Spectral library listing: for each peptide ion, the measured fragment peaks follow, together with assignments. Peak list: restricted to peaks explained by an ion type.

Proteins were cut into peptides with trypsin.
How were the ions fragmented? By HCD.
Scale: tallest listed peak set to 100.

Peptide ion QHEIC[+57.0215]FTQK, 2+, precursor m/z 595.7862
84.045	26	E-H2O immonium
84.082	43	K-NH3 immonium
86.097	17	L/I immonium
101.071	25	a1
102.056	7	E immonium
110.072	37	H immonium
120.081	29	F immonium
129.103	67	y1-H2O
130.087	30	y1-NH3
133.043	11	C(cam) immonium
147.113	42	y1
230.114	11	internal-TQ
248.115	46	b2-H2O
249.098	100	b2-NH3
257.161	18	y2-H2O
258.145	32	y2-NH3
266.125	14	b2
267.108	9	internal-HE
275.171	15	y2
308.106	8	internal-C[+57.0215]F
376.220	22	y3
377.155	13	b3-H2O
378.140	62	b3-NH3
395.167	10	b3
463.230	9	y7²⁺
490.240	10	b4-H2O
491.225	20	b4-NH3
523.291	14	y4
531.758	13	y8²⁺
586.779	48	precursor-H2O²⁺
587.278	50	precursor-NH3²⁺
650.275	8	b5-H2O
651.260	16	b5-NH3
683.319	28	y5
796.403	22	y6
908.427	6	y7-NH3
925.446	34	y7
1026.438	6	b8-H2O
1027.432	6	b8-NH3
How sure: 99%

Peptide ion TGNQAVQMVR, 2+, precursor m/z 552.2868
84.045	28	Q-NH3 immonium
87.056	63	N immonium
101.071	24	Q immonium
104.053	19	M immonium
131.082	15	a2
158.092	14	y1-NH3
159.077	39	b2
175.119	61	y1
228.134	10	internal-VQ
243.109	27	internal-NQ
255.109	11	b3-H2O
257.160	9	y2-NH3
273.119	28	b3
274.187	19	y2
314.147	10	internal-NQA
384.151	9	b4-NH3
401.179	15	b4
405.227	34	y3
455.192	12	b5-NH3
472.216	12	b5
516.261	12	y4-NH3
533.287	72	y4
632.356	98	y5
703.392	100	y6
814.422	17	y7-NH3
831.449	35	y7
945.491	9	y8
How sure: 99%